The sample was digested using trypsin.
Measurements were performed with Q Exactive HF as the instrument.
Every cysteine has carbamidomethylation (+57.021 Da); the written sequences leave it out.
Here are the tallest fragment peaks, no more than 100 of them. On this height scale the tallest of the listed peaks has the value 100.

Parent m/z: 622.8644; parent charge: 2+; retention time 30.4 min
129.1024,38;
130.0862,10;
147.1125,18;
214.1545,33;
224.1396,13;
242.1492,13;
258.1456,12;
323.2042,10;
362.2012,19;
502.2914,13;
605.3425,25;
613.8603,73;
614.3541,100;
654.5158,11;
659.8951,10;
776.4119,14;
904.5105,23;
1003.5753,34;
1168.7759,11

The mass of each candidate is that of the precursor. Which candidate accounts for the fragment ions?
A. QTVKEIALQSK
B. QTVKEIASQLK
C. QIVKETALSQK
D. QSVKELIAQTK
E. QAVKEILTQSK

Option: C; peptide: QIVKETALSQK.

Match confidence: 0.99
What each peak is:
- 129.1024: y1-H2O
- 130.0862: y1-NH3
- 147.1125: y1
- 214.1545: a2
- 224.1396: b2-H2O
- 242.1492: b2
- 258.1456: y2-NH3
- 323.2042: b3-H2O
- 362.2012: y3
- 502.2914: y9(2+)
- 613.8603: precursor-H2O(2+)
- 614.3541: precursor-NH3(2+)
- 776.4119: y7
- 904.5105: y8
- 1003.5753: y9